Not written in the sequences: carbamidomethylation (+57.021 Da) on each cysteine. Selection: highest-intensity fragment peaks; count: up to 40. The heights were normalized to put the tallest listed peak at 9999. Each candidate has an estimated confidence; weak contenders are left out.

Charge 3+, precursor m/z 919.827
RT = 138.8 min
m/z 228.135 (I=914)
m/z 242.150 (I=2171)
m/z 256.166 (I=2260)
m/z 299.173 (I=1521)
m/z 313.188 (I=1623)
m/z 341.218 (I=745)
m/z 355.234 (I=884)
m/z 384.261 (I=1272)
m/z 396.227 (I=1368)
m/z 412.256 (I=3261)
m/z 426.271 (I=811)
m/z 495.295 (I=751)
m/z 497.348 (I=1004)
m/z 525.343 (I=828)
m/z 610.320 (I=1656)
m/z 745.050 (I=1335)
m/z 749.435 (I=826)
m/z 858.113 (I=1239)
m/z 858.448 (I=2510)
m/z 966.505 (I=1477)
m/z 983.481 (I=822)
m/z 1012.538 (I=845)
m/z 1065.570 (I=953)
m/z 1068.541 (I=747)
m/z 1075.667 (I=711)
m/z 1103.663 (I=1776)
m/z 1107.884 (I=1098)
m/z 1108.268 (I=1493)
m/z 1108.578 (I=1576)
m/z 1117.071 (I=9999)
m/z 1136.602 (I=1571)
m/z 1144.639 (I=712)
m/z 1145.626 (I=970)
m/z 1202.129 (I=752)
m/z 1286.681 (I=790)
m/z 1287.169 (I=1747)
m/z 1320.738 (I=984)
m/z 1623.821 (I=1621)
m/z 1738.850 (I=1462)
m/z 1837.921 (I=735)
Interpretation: AIAVGIPGIQVDGMDALAVYQATKEAR
Assignment confidence: very high
Modified residues: none
Theoretical neutral mass: 2756.4531 Da
Protein match: Pyruvate dehydrogenase E1 component subunit alpha (pdhA, P60089)
Location: 225-251
Protein's organism: Staphylococcus aureus
Observed mass: 2756.459 Da
What each peak is: int(QV) (228.14) | int(IQ) (242.15) | b3 (256.17) | int(GIQ) (299.17) | int(IQV) (341.22) | b4 (355.23) | a5 (384.26) | int(PGIQ) (396.23) | b5 (412.26) | int(PGIQV) (495.30) | a6 (497.35) | b6 (525.34) | int(PGIQVD) (610.32) | y25^3 (858.45) | y8 (966.51) | y18^2 (983.48) | y9 (1065.57) | y20^2 (1068.54) | y21^2 (1117.07) | y10 (1136.60) | y23^2 (1202.13) | y25^2 (1287.17) | y12 (1320.74) | y15 (1623.82) | y16 (1738.85) | y17 (1837.92)

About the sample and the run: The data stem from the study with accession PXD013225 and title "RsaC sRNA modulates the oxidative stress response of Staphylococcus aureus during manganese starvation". In terms of species, the sample is from Staphylococcus aureus. Experimental condition: material: cytoplasmic proteins; method: label-free nanoLC-MS/MS. Protease for the digest: trypsin.